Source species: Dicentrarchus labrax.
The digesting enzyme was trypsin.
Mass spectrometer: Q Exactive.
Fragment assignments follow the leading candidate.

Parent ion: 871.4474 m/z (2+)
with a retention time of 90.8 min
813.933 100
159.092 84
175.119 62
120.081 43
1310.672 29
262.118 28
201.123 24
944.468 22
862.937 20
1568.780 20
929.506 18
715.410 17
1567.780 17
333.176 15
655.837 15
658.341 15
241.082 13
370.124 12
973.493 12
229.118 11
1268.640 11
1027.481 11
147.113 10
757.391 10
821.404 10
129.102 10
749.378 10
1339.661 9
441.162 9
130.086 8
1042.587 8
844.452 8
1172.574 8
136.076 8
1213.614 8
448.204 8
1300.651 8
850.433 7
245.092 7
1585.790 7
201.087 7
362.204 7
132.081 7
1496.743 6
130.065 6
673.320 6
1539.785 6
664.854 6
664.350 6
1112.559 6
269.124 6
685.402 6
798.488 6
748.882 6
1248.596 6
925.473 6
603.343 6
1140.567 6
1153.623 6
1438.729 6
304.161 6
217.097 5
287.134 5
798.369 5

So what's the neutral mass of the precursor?
It is 1740.880 Da, since (m/z − 1.00728) × 2 gives that value.

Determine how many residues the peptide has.
14 residues in total.

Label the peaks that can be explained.
y1 175.12, y2 304.16, y6 715.41, y7 844.45, y8 973.49, y11++ 664.35, y12++ 757.39, y13++ 813.93, b2 229.12, b8 1027.48, b9 1140.57, b11 1339.66, b12 1438.73, b13 1567.78, y2-NH3 287.13, y9-NH3 1112.56, y10-NH3 1213.61, y11-NH3 1310.67, y11-NH3++ 655.84, y12-NH3 1496.74, y12-NH3++ 748.88, a2 201.12, a13 1539.79, precursor-NH3++ 862.94, Imm-W 159.09, y11++ M+1 664.85, y12-NH3++ M+1 749.38, b13 M+1 1568.78

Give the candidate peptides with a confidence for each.
DIWPTREEIQAVER, confident, 99%